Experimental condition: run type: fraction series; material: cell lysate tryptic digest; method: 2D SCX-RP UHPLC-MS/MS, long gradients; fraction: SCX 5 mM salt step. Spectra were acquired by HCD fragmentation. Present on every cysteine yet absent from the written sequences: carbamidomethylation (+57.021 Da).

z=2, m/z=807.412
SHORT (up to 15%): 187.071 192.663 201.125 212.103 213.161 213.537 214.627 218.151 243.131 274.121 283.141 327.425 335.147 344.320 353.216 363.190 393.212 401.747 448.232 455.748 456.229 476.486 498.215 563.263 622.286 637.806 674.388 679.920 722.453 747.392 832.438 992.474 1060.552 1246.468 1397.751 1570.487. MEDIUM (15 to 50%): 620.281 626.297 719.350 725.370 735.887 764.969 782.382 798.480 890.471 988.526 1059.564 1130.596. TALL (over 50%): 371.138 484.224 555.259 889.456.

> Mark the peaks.
889.46 → y8
555.26 → b5
371.14 → b3
484.22 → b4
988.53 → y9
626.30 → b6
620.28 → y5
1059.56 → y10
719.35 → y6
1130.60 → y11
782.38 → b8
725.37 → b7
448.23 → y3
832.44 → y7
563.26 → y4
456.23 → a4
335.15 → y2
274.12 → int. CL
213.16 → int. LV

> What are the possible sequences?
[-17.0265]-QVCLAAVGLVGDLCR
Confidence: 99%

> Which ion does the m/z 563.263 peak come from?
Peak m/z 563.263 -> y4: the last 4 residues (DLCR), charge 1+.

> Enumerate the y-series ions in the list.
y2, y3, y4, y5, y6, y7, y8, y9, y10 and y11.